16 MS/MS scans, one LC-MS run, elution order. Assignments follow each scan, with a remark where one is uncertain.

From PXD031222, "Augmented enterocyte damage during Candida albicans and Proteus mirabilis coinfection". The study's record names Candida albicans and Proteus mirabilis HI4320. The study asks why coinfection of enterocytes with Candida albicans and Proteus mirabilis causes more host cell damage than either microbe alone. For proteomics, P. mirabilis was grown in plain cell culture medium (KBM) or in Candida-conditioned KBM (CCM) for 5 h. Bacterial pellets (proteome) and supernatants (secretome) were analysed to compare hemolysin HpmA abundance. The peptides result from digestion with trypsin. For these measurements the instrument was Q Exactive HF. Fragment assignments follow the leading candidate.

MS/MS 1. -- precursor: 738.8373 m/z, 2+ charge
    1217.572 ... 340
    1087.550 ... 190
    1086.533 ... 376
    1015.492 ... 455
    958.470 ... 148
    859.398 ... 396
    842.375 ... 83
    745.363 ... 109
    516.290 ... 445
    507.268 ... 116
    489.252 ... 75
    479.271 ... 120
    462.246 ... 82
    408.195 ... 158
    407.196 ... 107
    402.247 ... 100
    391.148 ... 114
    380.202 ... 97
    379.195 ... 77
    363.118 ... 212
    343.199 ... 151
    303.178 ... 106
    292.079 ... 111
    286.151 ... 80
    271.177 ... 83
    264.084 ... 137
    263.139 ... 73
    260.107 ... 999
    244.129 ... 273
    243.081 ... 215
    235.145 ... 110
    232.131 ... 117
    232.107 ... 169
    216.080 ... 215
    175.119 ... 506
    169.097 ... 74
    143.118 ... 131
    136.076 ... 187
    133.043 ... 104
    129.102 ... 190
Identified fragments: 175.119 (y1); 303.178 (y2); 402.247 (y3); 516.290 (y4); 745.363 (y6); 859.398 (y7); 958.470 (y8); 1015.492 (y9); 1086.533 (y10); 1217.572 (y11); 260.107 (b2); 391.148 (b3); 286.151 (y2-NH3); 842.375 (y7-NH3); 264.084 (int(C[Carbamidomethyl]M-CO)); 292.079 (int(C[Carbamidomethyl]M)); 363.118 (int(C[Carbamidomethyl]MA)); 133.043 (imm(C(cam)))
Possible identities:
1) VC[Carbamidomethyl]MAGVNNN[Deamidated]NVQR (0.85)
2) VC[Carbamidomethyl]MAGVNNNN[Deamidated]VQR (0.05)
3) VC[Carbamidomethyl]MAGVNN[Deamidated]NNVQR (0.05)
Modified residues: carbamidomethylation on C2 and deamidation on N9 | Molecular formula: C57H97N21O21S2 | Bonds covered: 10 of 12 | Organism: Proteus mirabilis

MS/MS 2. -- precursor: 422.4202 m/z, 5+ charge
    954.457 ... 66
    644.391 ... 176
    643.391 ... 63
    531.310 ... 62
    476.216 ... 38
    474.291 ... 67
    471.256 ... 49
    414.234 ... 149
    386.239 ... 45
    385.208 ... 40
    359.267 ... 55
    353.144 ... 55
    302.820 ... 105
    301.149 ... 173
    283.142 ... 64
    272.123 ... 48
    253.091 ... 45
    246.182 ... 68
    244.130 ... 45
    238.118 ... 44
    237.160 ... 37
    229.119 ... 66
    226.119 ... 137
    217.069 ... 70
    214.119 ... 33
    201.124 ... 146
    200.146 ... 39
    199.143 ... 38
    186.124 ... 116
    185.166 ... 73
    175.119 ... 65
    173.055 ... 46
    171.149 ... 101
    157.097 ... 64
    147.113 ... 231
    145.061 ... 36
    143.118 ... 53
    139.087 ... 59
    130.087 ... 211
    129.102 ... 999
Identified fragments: 147.113 (y1); 246.182 (y2); 359.267 (y3); 474.291 (y4); 954.457 (y8); 186.124 (b2); 301.149 (b3); 414.234 (b4); 129.102 (y1-H2O); 130.087 (y1-NH3); 283.142 (b3-H2O); 386.239 (a4); 214.119 (int(GVG)); 272.123 (int(N[Deamidated]GV)); 471.256 (int(KDLN))
Possible identities:
1) GKDLNN[Deamidated]GVGGLKDNNHDLVK (0.75)
2) GKDLN[Deamidated]NGVGGLKDNNHDLVK (0.10)

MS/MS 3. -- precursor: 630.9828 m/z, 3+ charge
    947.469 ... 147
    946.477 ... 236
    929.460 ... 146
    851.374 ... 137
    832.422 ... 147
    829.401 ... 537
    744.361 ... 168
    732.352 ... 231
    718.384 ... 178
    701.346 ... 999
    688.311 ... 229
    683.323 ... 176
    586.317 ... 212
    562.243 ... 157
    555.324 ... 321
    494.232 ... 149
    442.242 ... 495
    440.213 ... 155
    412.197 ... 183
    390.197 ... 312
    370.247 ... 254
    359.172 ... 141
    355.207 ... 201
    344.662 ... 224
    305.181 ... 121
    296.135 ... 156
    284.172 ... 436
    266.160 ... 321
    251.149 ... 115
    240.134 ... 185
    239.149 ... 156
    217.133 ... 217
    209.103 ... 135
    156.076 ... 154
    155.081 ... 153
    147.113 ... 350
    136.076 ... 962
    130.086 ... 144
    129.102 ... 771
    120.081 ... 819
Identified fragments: 147.113 (y1); 284.172 (y2); 355.207 (y3); 442.242 (y4); 555.324 (y5); 718.384 (y6); 832.422 (y7); 946.477 (y8); 370.247 (b3); 586.317 (b5); 701.346 (b6); 129.102 (y1-H2O); 130.086 (y1-NH3); 266.160 (y2-H2O); 929.460 (y8-NH3); 239.149 (b2-H2O); 240.134 (b2-NH3); 120.081 (b2-H2O++); 683.323 (b6-H2O); 209.103 (int(AH)); 296.135 (int(SAH)); 359.172 (int(PFN)); 136.076 (imm(Y))
Possible identities:
1) KQLSEDPFNNYLSAHK (0.99)
Modified residues: none | Molecular formula: C84H127N23O27 | Bonds covered: 11 of 15 | Organism: Proteus mirabilis

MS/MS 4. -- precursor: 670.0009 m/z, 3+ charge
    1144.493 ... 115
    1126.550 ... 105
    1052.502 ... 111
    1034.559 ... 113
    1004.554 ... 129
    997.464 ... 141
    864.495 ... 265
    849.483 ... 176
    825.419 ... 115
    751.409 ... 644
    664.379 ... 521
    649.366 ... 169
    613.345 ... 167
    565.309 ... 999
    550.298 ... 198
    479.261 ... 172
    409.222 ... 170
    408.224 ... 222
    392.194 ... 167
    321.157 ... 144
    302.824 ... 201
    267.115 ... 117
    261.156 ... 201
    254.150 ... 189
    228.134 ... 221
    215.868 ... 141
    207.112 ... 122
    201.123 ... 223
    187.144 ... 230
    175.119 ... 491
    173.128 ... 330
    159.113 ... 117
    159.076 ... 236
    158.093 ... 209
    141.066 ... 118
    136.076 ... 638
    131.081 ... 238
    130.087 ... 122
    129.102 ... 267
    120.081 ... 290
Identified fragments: 175.119 (y1); 409.222 (y3); 565.309 (y5); 664.379 (y6); 751.409 (y7); 864.495 (y8); 159.076 (b2); 613.345 (b6); 825.419 (b8); 997.464 (b10); 1144.493 (b11); 158.093 (y1-NH3); 321.157 (y2-NH3); 392.194 (y3-NH3); 1004.554 (y10-CH4SO); 141.066 (b2-H2O); 254.150 (b3-H2O); 131.081 (a2); 173.128 (int(LS-CO)); 201.123 (int(LS)); 228.134 (int(LN)); 136.076 (imm(Y))
Possible identities:
1) GTLNARPDN[Deamidated]GM[Oxidation]LSVGVAYR (0.95)
Modified residues: deamidation on N9 and oxidation on M11 | Molecular formula: C84H138N26O29S | Bonds covered: 10 of 18 | Organism: Proteus mirabilis

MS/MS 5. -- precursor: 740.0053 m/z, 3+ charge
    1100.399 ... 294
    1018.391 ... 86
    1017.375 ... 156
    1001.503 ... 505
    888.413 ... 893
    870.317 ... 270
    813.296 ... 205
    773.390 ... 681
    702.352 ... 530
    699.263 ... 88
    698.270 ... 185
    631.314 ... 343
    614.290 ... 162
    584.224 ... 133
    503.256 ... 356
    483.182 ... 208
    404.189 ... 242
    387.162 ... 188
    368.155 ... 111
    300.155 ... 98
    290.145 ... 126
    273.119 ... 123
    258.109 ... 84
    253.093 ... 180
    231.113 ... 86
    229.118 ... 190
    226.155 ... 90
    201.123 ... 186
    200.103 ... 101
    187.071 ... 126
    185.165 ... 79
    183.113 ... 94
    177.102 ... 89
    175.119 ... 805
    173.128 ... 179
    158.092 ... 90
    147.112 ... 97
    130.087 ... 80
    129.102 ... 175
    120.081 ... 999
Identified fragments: 175.119 (y1); 290.145 (y2); 404.189 (y3); 503.256 (y4); 631.314 (y5); 702.352 (y6); 773.390 (y7); 888.413 (y8); 1001.503 (y9); 368.155 (b3); 483.182 (b4); 584.224 (b5); 698.270 (b6); 813.296 (b7); 870.317 (b8); 158.092 (y1-NH3); 273.119 (y2-NH3); 387.162 (y3-NH3); 614.290 (y5-NH3); 173.128 (int(TV-CO)); 183.113 (int(TV-H2O)); 187.071 (int(DA)); 200.103 (int(AQ)); 201.123 (int(TV)); 229.118 (int(LD)); 253.093 (int(HD)); 258.109 (int(DAA)); 300.155 (int(LDA)); 120.081 (imm(F))
Possible identities:
1) TEHDTNN[Deamidated]GFTVLDAAQVNDR (0.90)
2) TEHDTN[Deamidated]NGFTVLDAAQVNDR (0.05)
Modified residues: deamidation on N7 | Molecular formula: C91H140N28O37 | Bonds covered: 15 of 19 | Organism: Proteus mirabilis

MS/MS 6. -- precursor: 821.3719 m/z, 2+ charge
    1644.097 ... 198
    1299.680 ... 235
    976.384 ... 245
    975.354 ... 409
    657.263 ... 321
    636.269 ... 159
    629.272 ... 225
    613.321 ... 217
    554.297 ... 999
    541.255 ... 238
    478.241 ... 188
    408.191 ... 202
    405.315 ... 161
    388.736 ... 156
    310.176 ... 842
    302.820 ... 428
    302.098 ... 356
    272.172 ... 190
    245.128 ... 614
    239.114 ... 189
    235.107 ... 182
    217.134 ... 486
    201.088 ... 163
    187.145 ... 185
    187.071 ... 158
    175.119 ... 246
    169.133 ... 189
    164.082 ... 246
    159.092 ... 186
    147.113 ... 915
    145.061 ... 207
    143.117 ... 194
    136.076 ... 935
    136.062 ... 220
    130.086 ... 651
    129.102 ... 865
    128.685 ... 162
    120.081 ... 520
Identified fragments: 147.113 (y1); 310.176 (y2); 554.297 (y4); 302.098 (b3); 657.263 (b6); 975.354 (b9); 129.102 (y1-H2O); 130.086 (y1-NH3); 145.061 (a2); 629.272 (a6); 187.071 (int(GE)); 201.088 (int(EA)); 217.134 (int(PF-CO)); 239.114 (int(HT)); 245.128 (int(PF)); 408.191 (int(PFY)); 120.081 (imm(F)); 136.076 (imm(Y))
Possible identities:
1) N[Deamidated]GEAFHTGC[Carbamidomethyl]IPFYK (0.85)
Modified residues: deamidation on N1 and carbamidomethylation on C9 | Molecular formula: C75H104N18O22S | Bonds covered: 6 of 13 | Organism: Proteus mirabilis

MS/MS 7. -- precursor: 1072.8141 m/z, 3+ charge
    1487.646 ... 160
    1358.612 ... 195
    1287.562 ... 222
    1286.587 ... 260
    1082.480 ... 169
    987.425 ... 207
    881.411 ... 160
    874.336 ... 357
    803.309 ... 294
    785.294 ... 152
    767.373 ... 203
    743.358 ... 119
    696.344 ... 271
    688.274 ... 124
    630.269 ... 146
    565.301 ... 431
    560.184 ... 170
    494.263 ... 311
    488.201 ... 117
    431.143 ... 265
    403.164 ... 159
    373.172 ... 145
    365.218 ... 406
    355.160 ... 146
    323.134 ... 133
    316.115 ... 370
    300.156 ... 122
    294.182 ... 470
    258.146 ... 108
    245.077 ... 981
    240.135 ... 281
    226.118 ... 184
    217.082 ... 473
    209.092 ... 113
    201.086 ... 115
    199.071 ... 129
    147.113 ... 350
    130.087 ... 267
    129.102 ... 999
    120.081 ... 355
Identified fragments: 147.113 (y1); 294.182 (y2); 365.218 (y3); 494.263 (y4); 565.301 (y5); 696.344 (y6); 767.373 (y7); 881.411 (y8); 1287.562 (y12); 1487.646 (y14); 245.077 (b2); 316.115 (b3); 431.143 (b4); 560.184 (b5); 688.274 (b6); 803.309 (b7); 874.336 (b8); 987.425 (b9); 1358.612 (b13); 129.102 (y1-H2O); 130.087 (y1-NH3); 785.294 (b7-H2O); 217.082 (a2); 201.086 (int(EA)); 240.135 (int(EK-H2O)); 258.146 (int(EK)); 300.156 (int(DAI)); 355.160 (int(DEK-H2O)); 373.172 (int(DEK)); 403.164 (int(AMAE)); 488.201 (int(DEKD)); 120.081 (imm(F))
Possible identities:
1) DEADEKDAIASVNNKEEAGFSN[Deamidated]NAMAEAFK (0.35)
2) DEADEKDAIASVNN[Deamidated]KEEAGFSNNAMAEAFK (0.25)
3) DEADEKDAIASVNNKEEAGFSNN[Deamidated]AMAEAFK (0.05)
4) DEADEKDAIASVN[Deamidated]NKEEAGFSNNAMAEAFK (0.05)

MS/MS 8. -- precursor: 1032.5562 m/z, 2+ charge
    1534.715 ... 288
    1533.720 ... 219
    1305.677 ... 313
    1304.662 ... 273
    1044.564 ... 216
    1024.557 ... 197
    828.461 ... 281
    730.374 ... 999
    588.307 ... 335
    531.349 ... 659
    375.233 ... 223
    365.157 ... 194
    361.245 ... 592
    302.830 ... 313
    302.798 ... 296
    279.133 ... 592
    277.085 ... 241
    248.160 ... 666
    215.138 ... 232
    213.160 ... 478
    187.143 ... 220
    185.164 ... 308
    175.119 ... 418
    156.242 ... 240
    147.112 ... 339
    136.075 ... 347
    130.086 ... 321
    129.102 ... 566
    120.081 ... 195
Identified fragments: 147.112 (y1); 248.160 (y2); 361.245 (y3); 531.349 (y5); 828.461 (b7); 1304.662 (b11); 129.102 (y1-H2O); 130.086 (y1-NH3); 120.081 (imm(F))
Possible identities:
1) VRQETLTLTFDNN[Deamidated]GILTK (0.80)

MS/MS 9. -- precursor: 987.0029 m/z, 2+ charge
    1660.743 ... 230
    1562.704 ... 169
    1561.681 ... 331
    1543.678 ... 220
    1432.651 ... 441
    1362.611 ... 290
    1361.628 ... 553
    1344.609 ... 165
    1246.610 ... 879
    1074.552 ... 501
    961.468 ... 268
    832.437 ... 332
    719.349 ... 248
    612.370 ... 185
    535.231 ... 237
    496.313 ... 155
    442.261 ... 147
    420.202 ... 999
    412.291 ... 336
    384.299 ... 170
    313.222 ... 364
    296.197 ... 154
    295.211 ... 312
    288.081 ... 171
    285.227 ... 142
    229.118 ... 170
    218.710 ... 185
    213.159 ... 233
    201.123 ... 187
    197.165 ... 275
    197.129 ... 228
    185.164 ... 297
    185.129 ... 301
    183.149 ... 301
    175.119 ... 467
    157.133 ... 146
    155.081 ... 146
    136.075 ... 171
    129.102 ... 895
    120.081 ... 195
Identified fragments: 175.119 (y1); 420.202 (y3); 535.231 (y4); 719.349 (y6); 832.437 (y7); 961.468 (y8); 1074.552 (y9); 1246.610 (y11); 1361.628 (y12); 1432.651 (y13); 313.222 (b3); 412.291 (b4); 612.370 (b6); 1344.609 (y12-NH3); 1543.678 (y14-H2O); 295.211 (b3-H2O); 296.197 (b3-NH3); 285.227 (a3); 157.133 (int(AL-CO)); 185.129 (int(AL)); 185.164 (int(LV-CO)); 201.123 (int(VE-CO)); 213.159 (int(LV)); 229.118 (int(VE)); 288.081 (int(N[Deamidated]GD))
Possible identities:
1) KALVEAN[Deamidated]GDIELAIDNMR (0.90)
Modified residues: deamidation on N7 | Molecular formula: C83H141N23O30S | Bonds covered: 12 of 17 | Organism: Proteus mirabilis

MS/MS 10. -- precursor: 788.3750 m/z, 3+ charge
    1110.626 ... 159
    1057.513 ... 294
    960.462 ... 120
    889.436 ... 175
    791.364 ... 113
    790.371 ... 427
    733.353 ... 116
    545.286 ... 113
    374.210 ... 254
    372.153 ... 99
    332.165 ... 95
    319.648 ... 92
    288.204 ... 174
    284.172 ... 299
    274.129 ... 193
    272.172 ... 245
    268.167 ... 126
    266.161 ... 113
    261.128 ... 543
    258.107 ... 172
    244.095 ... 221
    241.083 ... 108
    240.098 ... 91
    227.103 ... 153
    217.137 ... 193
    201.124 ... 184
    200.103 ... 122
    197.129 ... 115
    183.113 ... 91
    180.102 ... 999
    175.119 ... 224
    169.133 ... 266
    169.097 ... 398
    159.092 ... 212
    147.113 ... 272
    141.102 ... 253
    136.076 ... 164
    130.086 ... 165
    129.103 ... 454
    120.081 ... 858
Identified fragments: 147.113 (y1); 284.172 (y2); 545.286 (y4); 733.353 (y6); 790.371 (y7); 889.436 (y8); 960.462 (y9); 1057.513 (y10); 261.128 (b2); 374.210 (b3); 129.103 (y1-H2O); 130.086 (y1-NH3); 266.161 (y2-H2O); 197.129 (b2-CH4SO); 244.095 (int(AN[Deamidated]G)); 268.167 (int(PAV)); 332.165 (int(M[Oxidation]LA)); 372.153 (int(N[Deamidated]GAQ)); 120.081 (imm(F))
Possible identities:
1) LM[Oxidation]LAN[Deamidated]GAQEVDFPAVGGMNFHK (0.85)
Modified residues: oxidation on M2 and deamidation on N5 | Molecular formula: C104H159N27O32S2 | Bonds covered: 10 of 21 | Organism: Proteus mirabilis

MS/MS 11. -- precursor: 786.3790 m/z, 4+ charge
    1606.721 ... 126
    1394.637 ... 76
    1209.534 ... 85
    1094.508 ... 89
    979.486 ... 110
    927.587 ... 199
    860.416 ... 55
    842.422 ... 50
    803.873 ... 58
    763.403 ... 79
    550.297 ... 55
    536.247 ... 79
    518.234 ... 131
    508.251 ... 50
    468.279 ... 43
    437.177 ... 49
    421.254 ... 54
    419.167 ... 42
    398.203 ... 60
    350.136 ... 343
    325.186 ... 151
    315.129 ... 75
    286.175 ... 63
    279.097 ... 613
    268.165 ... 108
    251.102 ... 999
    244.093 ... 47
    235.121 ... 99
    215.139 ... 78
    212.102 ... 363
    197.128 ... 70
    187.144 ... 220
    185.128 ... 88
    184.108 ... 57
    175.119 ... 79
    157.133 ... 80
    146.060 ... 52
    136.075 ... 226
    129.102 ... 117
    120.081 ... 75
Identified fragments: 175.119 (y1); 421.254 (y3); 550.297 (y4); 325.186 (y5++); 763.403 (y6); 979.486 (y8); 1094.508 (y9); 1209.534 (y10); 1394.637 (y12); 1606.721 (y14); 803.873 (y14++); 536.247 (y14+++); 860.416 (y23+++); 279.097 (b2); 350.136 (b3); 251.102 (a2); 157.133 (int(AL-CO)); 184.108 (int(PN-CO)); 185.128 (int(AL)); 187.144 (int(LT-CO)); 197.128 (int(VP)); 212.102 (int(PN)); 215.139 (int(LT)); 244.093 (int(EN)); 268.165 (int(ALT-H2O)); 286.175 (int(ALT)); 398.203 (int(PN[Deamidated]GK)); 437.177 (int(PHDS)); 120.081 (imm(F)); 136.075 (imm(Y))
Possible identities:
1) DYALTLPNLPHDSVPN[Deamidated]GKDDSENVEVFR (0.90)
Modified residues: deamidation on N16 | Molecular formula: C137H208N36O49 | Bonds covered: 13 of 27 | Organism: Proteus mirabilis

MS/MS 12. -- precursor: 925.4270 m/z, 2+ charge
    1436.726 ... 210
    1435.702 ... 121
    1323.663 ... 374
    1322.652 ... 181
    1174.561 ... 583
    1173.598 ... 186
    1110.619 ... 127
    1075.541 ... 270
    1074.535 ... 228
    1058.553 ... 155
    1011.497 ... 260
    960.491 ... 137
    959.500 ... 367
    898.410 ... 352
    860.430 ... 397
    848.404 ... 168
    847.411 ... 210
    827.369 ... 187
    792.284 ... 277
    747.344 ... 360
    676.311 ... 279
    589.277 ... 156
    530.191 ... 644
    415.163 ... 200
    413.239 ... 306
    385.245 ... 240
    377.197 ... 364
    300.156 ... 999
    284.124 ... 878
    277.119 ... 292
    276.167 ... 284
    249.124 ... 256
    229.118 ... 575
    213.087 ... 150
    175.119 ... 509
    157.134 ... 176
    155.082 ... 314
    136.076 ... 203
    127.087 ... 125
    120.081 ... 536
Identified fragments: 175.119 (y1); 377.197 (y3); 589.277 (y5); 676.311 (y6); 747.344 (y7); 860.430 (y8); 959.500 (y9); 1058.553 (y10); 1173.598 (y11); 1435.702 (y13); 155.082 (b2); 284.124 (b3); 415.163 (b4); 530.191 (b5); 792.284 (b7); 1174.561 (b11); 127.087 (a2); 213.087 (int(PD)); 120.081 (imm(F))
Possible identities:
1) [Delta:H(2)C(2)]-AGEMDFDVVIASPDAMR (0.90)
Modified residues: an acetaldehyde adduct on the N-terminus | Bonds covered: 13 of 16 | Organism: Proteus mirabilis

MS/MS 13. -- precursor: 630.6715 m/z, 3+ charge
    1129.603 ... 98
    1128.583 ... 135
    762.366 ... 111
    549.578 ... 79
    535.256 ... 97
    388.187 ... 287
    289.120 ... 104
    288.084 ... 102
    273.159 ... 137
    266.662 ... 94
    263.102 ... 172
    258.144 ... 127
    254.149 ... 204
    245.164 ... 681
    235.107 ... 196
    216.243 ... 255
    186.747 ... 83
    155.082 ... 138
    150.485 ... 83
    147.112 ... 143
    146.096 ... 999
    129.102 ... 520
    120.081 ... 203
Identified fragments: 147.112 (y1); 762.366 (y7); 1128.583 (y11); 273.159 (b2); 388.187 (b3); 535.256 (b4); 129.102 (y1-H2O); 258.144 (y2-NH3); 245.164 (a2); 254.149 (int(PGV)); 288.084 (int(GDD)); 120.081 (imm(F))
Possible identities:
1) [Delta:H(2)C(2)]-VFDFVKPGVITGDDVQK (0.40)

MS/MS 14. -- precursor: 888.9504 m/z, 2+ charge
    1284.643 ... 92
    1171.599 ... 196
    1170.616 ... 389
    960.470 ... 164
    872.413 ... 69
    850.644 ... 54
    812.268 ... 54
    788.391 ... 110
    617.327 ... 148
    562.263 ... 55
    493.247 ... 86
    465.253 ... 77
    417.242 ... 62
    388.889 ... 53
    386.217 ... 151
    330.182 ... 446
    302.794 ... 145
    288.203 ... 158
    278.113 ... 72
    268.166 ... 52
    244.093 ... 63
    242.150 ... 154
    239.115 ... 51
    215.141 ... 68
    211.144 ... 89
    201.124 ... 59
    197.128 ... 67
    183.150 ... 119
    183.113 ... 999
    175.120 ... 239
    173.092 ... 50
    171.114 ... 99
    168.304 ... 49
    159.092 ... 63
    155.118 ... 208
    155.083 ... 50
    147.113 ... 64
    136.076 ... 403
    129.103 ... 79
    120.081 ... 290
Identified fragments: 175.120 (y1); 288.203 (y2); 417.242 (y3); 617.327 (y5); 788.391 (y7); 960.470 (y9); 1170.616 (y11); 183.113 (b2); 330.182 (b3); 493.247 (b4); 872.413 (y8-NH3); 155.118 (a2); 465.253 (a4); 155.083 (int(AT-H2O)); 173.092 (int(AT)); 183.150 (int(PL-CO)); 211.144 (int(PL)); 278.113 (int(YN)); 120.081 (imm(F)); 136.076 (imm(Y))
Possible identities:
1) [Delta:H(2)C(2)]-VGFYNPLATGNAEELR (0.90)
Modified residues: an acetaldehyde adduct on the N-terminus | Bonds covered: 10 of 15 | Organism: Proteus mirabilis

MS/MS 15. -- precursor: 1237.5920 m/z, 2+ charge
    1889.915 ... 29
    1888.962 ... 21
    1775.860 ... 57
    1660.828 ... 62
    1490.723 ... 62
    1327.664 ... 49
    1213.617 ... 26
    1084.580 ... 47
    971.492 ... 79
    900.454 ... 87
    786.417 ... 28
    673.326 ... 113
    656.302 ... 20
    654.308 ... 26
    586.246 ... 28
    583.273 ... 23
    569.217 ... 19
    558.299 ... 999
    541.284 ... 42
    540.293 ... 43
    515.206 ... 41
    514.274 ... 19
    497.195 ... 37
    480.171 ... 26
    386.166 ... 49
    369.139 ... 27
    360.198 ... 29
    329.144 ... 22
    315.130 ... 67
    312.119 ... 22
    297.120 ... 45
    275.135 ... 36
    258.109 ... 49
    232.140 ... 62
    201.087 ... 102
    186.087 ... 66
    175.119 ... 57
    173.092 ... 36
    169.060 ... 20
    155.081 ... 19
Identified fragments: 175.119 (y1); 232.140 (y2); 360.198 (y3); 558.299 (y5); 673.326 (y6); 786.417 (y7); 900.454 (y8); 971.492 (y9); 1084.580 (y10); 1213.617 (y11); 1327.664 (y12); 1490.723 (y13); 1660.828 (y15); 1775.860 (y16); 201.087 (b2); 258.109 (b3); 386.166 (b4); 515.206 (b5); 586.246 (b6); 540.293 (y5-H2O); 656.302 (y6-NH3); 369.139 (b4-NH3); 497.195 (b5-H2O); 569.217 (b6-NH3); 173.092 (a2); 186.087 (int(GQ)); 297.120 (int(EGQ-H2O)); 315.130 (int(EGQ)); 329.144 (int(QEA))
Possible identities:
1) AEGQEALN[Deamidated]GLYNELANIDPTQGR (0.99)
Modified residues: deamidation on N8 | Molecular formula: C104H164N30O40 | Bonds covered: 19 of 22 | Organism: Proteus mirabilis

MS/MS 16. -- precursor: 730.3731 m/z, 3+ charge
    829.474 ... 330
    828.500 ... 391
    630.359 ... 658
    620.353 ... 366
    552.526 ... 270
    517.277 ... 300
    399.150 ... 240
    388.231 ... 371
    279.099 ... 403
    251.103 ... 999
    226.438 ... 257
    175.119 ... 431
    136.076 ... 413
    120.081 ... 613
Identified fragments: 175.119 (y1); 388.231 (y3); 517.277 (y4); 630.359 (y5); 828.500 (y7); 279.099 (b2); 251.103 (a2); 136.076 (imm(Y))
Possible identities:
1) DYLN[Deamidated]GVDVNAGELVVLENVR (0.70)
2) DYLNGVDVN[Deamidated]AGELVVLENVR (0.15)
Organism: Proteus mirabilis